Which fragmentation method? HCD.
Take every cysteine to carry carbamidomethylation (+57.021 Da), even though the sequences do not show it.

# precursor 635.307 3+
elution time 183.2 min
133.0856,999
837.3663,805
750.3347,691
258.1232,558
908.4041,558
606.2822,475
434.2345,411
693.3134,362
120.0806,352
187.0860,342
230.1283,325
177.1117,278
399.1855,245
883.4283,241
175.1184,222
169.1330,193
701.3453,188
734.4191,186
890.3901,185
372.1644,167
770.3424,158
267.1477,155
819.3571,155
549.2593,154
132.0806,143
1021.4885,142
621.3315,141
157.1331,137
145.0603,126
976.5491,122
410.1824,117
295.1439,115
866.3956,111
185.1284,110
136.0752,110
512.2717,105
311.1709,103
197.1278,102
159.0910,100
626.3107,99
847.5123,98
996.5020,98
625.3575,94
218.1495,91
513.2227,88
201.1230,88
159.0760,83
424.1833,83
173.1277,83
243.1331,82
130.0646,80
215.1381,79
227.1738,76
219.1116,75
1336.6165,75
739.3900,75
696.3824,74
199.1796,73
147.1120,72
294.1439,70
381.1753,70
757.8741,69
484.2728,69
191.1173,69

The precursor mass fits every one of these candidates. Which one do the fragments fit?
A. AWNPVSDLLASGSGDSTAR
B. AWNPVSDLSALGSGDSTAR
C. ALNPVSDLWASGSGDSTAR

(A)
How many b and y ions match? 15 for A, 12 for B and 10 for C.

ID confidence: 99%
Annotation: y9 = 837.3663, y8 = 750.3347, b2 = 258.1232, y10 = 908.4041, y6 = 606.2822, y4 = 434.2345, y7 = 693.3134, a2 = 230.1283, int. PVSD = 399.1855, b8 = 883.4283, y1 = 175.1184, int. PV-CO = 169.1330, y10-H2O = 890.3901, b3 = 372.1644, b7 = 770.3424, y9-H2O = 819.3571, y5 = 549.2593, y11 = 1021.4885, int. LA-CO = 157.1331, int. SG = 145.0603, y9-H2O^2+ = 410.1824, b8-NH3 = 866.3956, int. LA = 185.1284, int. PVSDL = 512.2717, int. NPV = 311.1709, int. PV = 197.1278, immonium W = 159.0910, b9 = 996.5020, int. PVSDLL = 625.3575, int. AS = 159.0760, int. LL = 227.1738, y14 = 1336.6165, int. LL-CO = 199.1796, y16-H2O^2+ = 757.8741